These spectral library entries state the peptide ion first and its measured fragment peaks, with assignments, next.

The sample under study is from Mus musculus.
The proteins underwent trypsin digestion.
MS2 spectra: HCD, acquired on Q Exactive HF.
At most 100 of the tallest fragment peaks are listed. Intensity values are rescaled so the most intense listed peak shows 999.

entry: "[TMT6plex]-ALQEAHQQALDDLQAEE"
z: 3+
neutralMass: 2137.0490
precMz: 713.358
mz: [775.394, 568.306, 603.825, 742.430, 504.277, 110.072, 230.170, 671.393, 259.092, 879.488, 241.082, 201.087, 148.060, 101.071, 173.092, 102.055, 440.248, 175.119, 717.881, 448.761, 766.881, 512.791, 376.276, 1007.546, 851.494, 542.350, 426.250, 554.310, 660.368, 301.886, 301.207, 311.135, 155.081, 924.452, 595.311, 156.077, 923.449, 414.291, 614.346, 136.076, 248.181, 680.922, 201.123, 621.345, 344.145, 643.398, 200.103, 589.827, 490.280, 172.108, 345.197, 242.150, 709.367, 213.087, 240.098, 629.334, 559.302, 229.118, 257.124, 1001.484, 120.081, 359.213, 766.390, 896.514, 559.792, 182.092, 525.229, 183.076, 273.212, 458.280, 653.289, 873.423, 465.220, 266.125, 872.422, 651.854, 543.309, 600.392, 373.219, 782.390, 594.819, 808.357, 315.203, 173.150, 809.406, 176.160, 489.359, 195.076, 104.053, 603.324, 328.161, 157.133, 147.113, 581.314, 209.103, 831.934, 646.369, 774.892, 433.297, 683.855]
intensity: [999, 855, 780, 677, 640, 584, 504, 484, 433, 387, 330, 317, 285, 284, 282, 272, 267, 240, 209, 208, 203, 199, 175, 160, 157, 155, 149, 134, 124, 120, 114, 113, 109, 107, 101, 98, 98, 98, 90, 89, 86, 86, 83, 81, 75, 75, 74, 73, 72, 72, 72, 69, 68, 67, 63, 62, 62, 61, 60, 60, 59, 59, 59, 58, 56, 56, 56, 55, 55, 54, 54, 54, 53, 53, 52, 51, 51, 50, 50, 49, 49, 48, 48, 47, 47, 46, 44, 44, 44, 43, 42, 41, 40, 40, 40, 39, 39, 39, 39, 39]
assignment: ["b12^2", "b8^2", "b9^2", "b5", "b7^2", "imm. H", "whole tag", "b4", "y2-H2O", "b6", null, "int(EA)", "y1", "imm. Q", "int(EA-CO)", "imm. E", "b6^2", null, "b11^2", null, "b12-NH3^2", null, null, "b7", "a6", "b3", null, null, "b10^2", null, "b1", null, null, null, "b9-NH3^2", null, null, "b2", null, null, null, null, "int(LD-CO)", null, "int(LDD)", "a4", "int(QA)", null, null, "int(QA-CO)", null, "int(LQ)", "b11-NH3^2", null, null, null, "b8-H2O^2", "int(LD)", "int(QQ)", null, null, null, "b12-H2O^2", null, "b8-NH3^2", null, null, "int(EA-H2O)", "a1", null, null, null, "int(AHQQ)", "int(HQ)", null, "b10-NH3^2", null, null, null, null, "b9-H2O^2", null, null, null, null, null, null, null, null, null, "int(QQA)", null, null, null, "int(AH)", "b13^2", null, null, null, null]
Estimated probability: 99%

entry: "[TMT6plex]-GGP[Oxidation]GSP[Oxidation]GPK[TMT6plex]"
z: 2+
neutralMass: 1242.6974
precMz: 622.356
mz: [230.170, 643.397, 1089.586, 1086.576, 601.314, 573.319, 1088.586, 473.328, 208.148, 344.212, 287.191, 301.882, 900.496, 957.517, 514.281, 376.275, 771.382, 1014.540, 1085.580, 530.350, 188.160, 1087.492, 259.197, 730.430, 1089.505, 186.153, 787.449, 486.269, 316.218, 110.071, 173.149, 171.076, 1068.563, 488.282, 176.159, 489.278, 208.153, 486.287, 1086.501, 175.119, 886.444, 642.297, 1071.569, 576.336, 603.330, 1058.555, 613.353, 158.136, 583.303, 869.350, 316.199, 229.167, 939.507, 301.893, 415.534, 400.239, 208.135, 317.172, 1170.547, 533.293, 558.908, 349.227, 100.103, 208.139, 453.924, 546.005, 319.209, 264.043, 247.196, 118.263, 398.458, 254.955, 306.638, 392.818, 116.417, 140.018, 132.925, 108.306]
intensity: [999, 958, 531, 463, 453, 399, 388, 322, 243, 219, 208, 184, 184, 170, 165, 151, 140, 132, 125, 110, 106, 102, 95, 93, 77, 75, 75, 75, 74, 71, 70, 69, 65, 64, 63, 62, 61, 56, 54, 52, 50, 49, 45, 44, 43, 43, 42, 42, 42, 41, 39, 38, 38, 38, 36, 36, 36, 35, 34, 34, 31, 31, 31, 31, 30, 29, 29, 29, 29, 29, 29, 29, 28, 28, 27, 27, 27, 25]
assignment: ["whole tag", "y4", null, null, "b5", "a5", null, "y2", null, "b2", "b1", null, "y7", "y8", "b4", "y1", "b7", null, null, "y3", null, null, "a1", "y5", null, null, "y6", null, "a2", null, null, null, null, null, null, null, null, "a4", null, null, null, null, null, null, null, null, "prec-H2O^2", null, "b5-H2O", null, null, null, "y8-H2O", null, null, null, null, null, null, null, null, null, null, null, null, null, null, null, null, null, null, null, null, null, null, null, null, null]
Estimated probability: 90%

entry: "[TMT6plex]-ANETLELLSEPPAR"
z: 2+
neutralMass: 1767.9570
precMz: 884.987
mz: [440.262, 230.170, 887.467, 175.119, 423.235, 110.072, 376.276, 1000.552, 645.341, 301.207, 544.293, 758.425, 227.066, 817.510, 273.212, 380.229, 283.176, 516.298, 326.182, 415.250, 1614.849, 1611.839, 415.172, 1113.636, 1613.849, 882.504, 727.433, 409.258, 1356.804, 301.887, 245.077, 1225.681, 397.162, 316.114, 136.076, 102.055, 475.344, 284.160, 343.254, 169.097, 769.420, 173.150, 188.160, 1468.766, 859.473, 577.351, 1200.669, 617.345, 1182.661, 422.251, 266.150, 545.332, 1124.630, 248.181, 643.398, 186.153, 1011.547, 101.071, 1311.701, 158.092, 474.295, 656.337, 288.119, 678.906, 1329.710, 112.087, 1539.802, 116.071, 120.081, 627.329, 693.450, 972.555, 343.208, 223.155, 406.208, 387.255, 1610.833, 875.979, 1146.671, 186.124, 195.113, 141.102, 251.150, 690.435, 176.160, 243.134, 601.315, 408.273, 602.352, 730.430, 255.145, 974.481, 1045.621, 183.113, 201.123, 315.259, 490.318, 622.412, 1354.725, 215.139]
intensity: [999, 727, 388, 321, 300, 276, 225, 212, 181, 157, 153, 142, 134, 126, 123, 117, 112, 112, 111, 109, 108, 108, 107, 101, 99, 99, 94, 86, 79, 78, 75, 74, 72, 70, 69, 68, 67, 59, 54, 54, 53, 53, 51, 51, 50, 48, 48, 48, 48, 47, 47, 46, 46, 45, 45, 44, 44, 44, 44, 43, 43, 43, 41, 40, 39, 37, 36, 36, 36, 36, 35, 34, 34, 33, 33, 33, 33, 31, 31, 31, 31, 30, 30, 30, 30, 30, 29, 28, 28, 27, 27, 27, 26, 26, 26, 25, 25, 25, 25, 24]
assignment: ["y4", "whole tag", "b6", "y1", "y4-NH3", null, null, "b7", "b4", "b1", "b3", "b5", null, null, "a1", null, null, "a3", "y3-NH3", "b2", null, null, null, "b8", null, "y8", null, null, null, null, null, "y11", null, null, null, "imm. E", null, null, null, "int(PA)", "y7", null, null, "y13", "a6", null, "b9", "a4", "b9-H2O", "y4-H2O", "int(PPA)", null, "y10", null, null, null, "y9", null, "b10-H2O", "y1-NH3", null, "y6", null, null, "b10", "imm. R-NH3", null, null, null, "b4-H2O", null, "a7", "y3", null, null, "a2", null, "prec-H2O^2", null, null, "int(PP)", "int(PA-CO)", null, null, null, "int(LE)", null, null, null, "a5", null, null, null, "int(LS-H2O)", "int(LS)", null, null, null, "y12", "int(TL)"]
Estimated probability: 99%

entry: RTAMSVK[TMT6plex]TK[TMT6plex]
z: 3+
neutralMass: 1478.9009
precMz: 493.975
mz: [230.170, 661.894, 376.275, 654.385, 1169.677, 110.071, 1171.672, 1165.650, 477.323, 653.380, 248.180, 213.134, 207.679, 301.888, 157.108, 661.395, 488.300, 561.828, 1154.645, 611.882, 1152.652, 652.882, 1148.627, 175.119, 510.844, 112.087, 1163.653, 576.365, 140.082, 188.160, 625.876, 1147.630, 156.123, 241.129, 171.113, 417.794, 176.160, 155.126, 207.685, 173.150, 487.970, 186.153, 115.087, 547.266, 345.197, 646.334, 618.338, 641.387, 158.093, 301.198, 1096.625, 181.097, 158.136, 865.564, 415.212, 679.465, 1068.640, 197.103, 1067.641, 640.885, 645.877, 645.380, 644.871, 136.076, 617.363, 968.532, 502.301, 1065.633, 639.876, 289.162, 104.053, 229.167, 710.932, 258.156, 967.530, 1093.614, 663.363, 950.514, 459.311, 1146.630, 158.130, 1151.654, 632.375, 930.478, 344.212, 312.166, 539.816, 1064.630, 329.193, 457.331, 640.386, 834.582, 157.133, 207.667, 639.382, 219.080, 1076.596, 1105.629, 553.817, 642.824]
intensity: [999, 739, 326, 276, 276, 272, 251, 238, 237, 213, 213, 206, 201, 200, 180, 179, 154, 154, 137, 132, 129, 128, 125, 123, 116, 114, 114, 107, 100, 97, 94, 88, 87, 85, 83, 82, 78, 73, 72, 70, 70, 69, 66, 66, 66, 63, 60, 59, 59, 53, 53, 53, 52, 51, 51, 51, 50, 48, 48, 46, 46, 46, 45, 44, 44, 43, 42, 41, 41, 39, 39, 39, 39, 38, 38, 38, 38, 37, 37, 37, 37, 36, 36, 36, 36, 35, 35, 35, 34, 34, 34, 34, 33, 33, 33, 32, 32, 31, 31, 31]
assignment: ["whole tag", null, "y1", null, null, null, null, null, "y2", null, null, null, null, null, null, null, "prec-NH3^3", null, null, "y7^2", null, null, null, null, "y5^2", "imm. R-NH3", null, "y6^2", null, null, null, null, null, "b2-NH3", null, "y3^2", null, null, null, null, "prec-H2O^3", null, null, "b5", null, "b6", "a6", null, null, "a3", null, null, null, null, null, null, null, null, null, null, null, null, null, null, null, null, "b7^2", null, null, null, "imm. M", null, null, "b2", null, null, null, null, "y2-H2O", null, null, null, null, null, null, "b3-NH3", null, null, "b3", null, null, "y3", null, null, null, null, null, null, null, null]
Estimated probability: 99%

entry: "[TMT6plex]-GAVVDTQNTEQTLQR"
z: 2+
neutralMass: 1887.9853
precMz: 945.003
mz: [671.393, 1218.608, 358.229, 457.297, 230.170, 175.119, 556.366, 330.234, 1733.880, 1333.635, 287.192, 429.302, 645.368, 1432.703, 1731.867, 900.500, 1014.543, 1730.869, 286.151, 1174.581, 772.440, 1244.633, 1659.836, 517.309, 875.460, 989.500, 416.262, 1117.561, 774.411, 303.178, 1115.590, 972.473, 1531.767, 208.606, 259.196, 101.071, 1716.857, 922.986, 212.103, 935.993, 230.114, 528.371, 188.160, 158.092, 1200.601, 112.087, 558.298, 268.141, 399.235, 301.880, 186.153, 1713.840, 882.488, 628.341, 1602.809, 549.294, 1100.537, 269.125, 242.150, 173.150, 301.891, 1201.584, 1372.689, 1226.619, 116.071, 344.157, 1689.851, 789.467, 599.408, 187.144, 744.446, 872.503, 382.209, 208.599, 456.294, 157.109, 216.098, 627.357, 138.055, 176.160, 556.236, 754.428, 1097.582, 341.146, 213.087, 359.156, 327.130, 1316.607, 1473.739, 345.141, 175.123, 986.547, 231.098, 1686.841, 1087.595, 1414.687, 343.198, 104.999, 500.283, 258.108]
intensity: [999, 972, 929, 886, 571, 565, 434, 418, 415, 378, 338, 319, 309, 300, 265, 244, 237, 207, 185, 185, 184, 171, 137, 128, 128, 127, 124, 114, 114, 106, 105, 99, 96, 95, 93, 88, 88, 86, 85, 82, 79, 75, 74, 73, 73, 72, 70, 68, 66, 66, 65, 64, 64, 64, 63, 61, 60, 60, 58, 58, 56, 54, 53, 52, 51, 49, 48, 46, 44, 44, 44, 44, 43, 42, 41, 41, 41, 40, 40, 40, 40, 39, 39, 39, 39, 37, 36, 36, 35, 35, 35, 35, 34, 33, 33, 33, 33, 32, 31, 31]
assignment: ["b5", "y10", "b2", "b3", "whole tag", "y1", "b4", "a2", null, "y11", "b1", "a3", "y5", "y12", null, "b7", "b8", null, "y2-NH3", null, "b6", "b10", null, "y4", "y7", "y8", "y3", "y9", "y6", "y2", "b9", "y8-NH3", "y13", null, "a1", "imm. Q", null, null, "int(TQ-H2O)", "prec-H2O^2", "int(TQ)", "a4", null, "y1-NH3", "y10-H2O", "imm. R-NH3", null, null, "y3-NH3", null, null, null, "b7-H2O", "y5-NH3", "y14", null, "y9-NH3", null, "int(LQ)", null, null, "y10-NH3", "b11", "b10-H2O", null, "int(TQN)", null, null, null, null, "a6", "a7", null, null, null, "y1-H2O", "int(NT)", "y5-H2O", null, null, null, "b6-H2O", "b9-H2O", "int(TEQ-H2O)", "int(TE-H2O)", "int(TEQ)", "int(DTQ-H2O)", "y11-NH3", "b12", "int(DTQ)", null, "a8", "int(TE)", null, "a9", "y12-H2O", "int(QTL)", null, "y4-NH3", "int(EQ)"]
Estimated probability: 99%

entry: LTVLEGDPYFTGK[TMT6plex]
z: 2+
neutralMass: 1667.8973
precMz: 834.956
mz: [941.529, 230.170, 296.197, 534.345, 485.328, 433.297, 197.128, 681.413, 376.276, 215.139, 561.299, 386.260, 243.134, 233.128, 301.887, 175.119, 695.466, 201.123, 844.476, 185.165, 261.123, 110.072, 136.076, 1113.579, 213.160, 314.207, 187.144, 766.502, 173.128, 358.265, 846.431, 457.333, 185.092, 284.087, 120.081, 302.098, 415.182, 248.181, 1242.616, 391.194, 291.694, 300.155, 251.175, 158.092, 923.518, 638.371, 102.055, 326.170, 667.471, 676.326, 188.160, 823.524, 582.381, 183.113, 169.097, 408.191, 287.191, 491.303, 213.087, 186.153, 115.087, 270.108, 183.149, 425.239, 473.328, 211.144, 1075.537, 116.071, 732.928, 397.171, 399.297, 173.150, 1176.583, 663.403, 142.123, 1056.556, 230.114, 143.118, 957.465, 217.082, 172.072, 169.061, 374.167, 176.160, 104.613, 269.186, 159.076, 101.071, 212.103, 369.177, 940.526, 304.161, 618.874, 229.167, 1278.634, 342.202, 381.140, 268.202, 1224.610, 330.270]
intensity: [999, 717, 620, 605, 582, 512, 484, 483, 461, 384, 287, 275, 249, 243, 242, 207, 189, 171, 162, 161, 145, 144, 140, 130, 119, 118, 104, 97, 91, 85, 84, 83, 80, 77, 74, 72, 71, 71, 68, 66, 62, 61, 61, 59, 57, 57, 56, 55, 54, 52, 51, 50, 49, 48, 46, 46, 46, 44, 42, 42, 42, 42, 42, 41, 41, 41, 40, 40, 40, 39, 38, 38, 38, 37, 36, 36, 36, 35, 35, 35, 35, 34, 34, 34, 34, 34, 33, 32, 31, 31, 31, 30, 30, 30, 29, 28, 28, 28, 28, 27]
assignment: ["y6", "whole tag", "b3-H2O", "y3", null, "y2", "b2-H2O", "y4", "y1", "b2", null, null, "int(LE)", "int(PY-CO)", null, null, null, "int(TV)", "y5", "int(VL-CO)", "int(PY)", null, "imm. Y", "y8", "int(VL)", "b3", "a2", null, "int(TV-CO)", "y1-H2O", null, null, "int(DP-CO)", "int(EGD-H2O)", "imm. F", "int(EGD)", "int(LEGD)", null, "y9", null, null, "int(LEG)", null, null, "y6-H2O", null, "imm. E", null, null, null, null, null, null, "int(TV-H2O)", null, "int(PYF)", null, null, "int(DP)", null, null, "int(GDP)", null, null, null, null, null, null, null, null, null, null, null, "y4-H2O", null, "y7", null, null, null, null, null, null, null, null, null, null, "int(TG)", null, null, null, null, null, null, null, null, "int(VLE)", null, null, "y9-H2O", null]
Estimated probability: 99%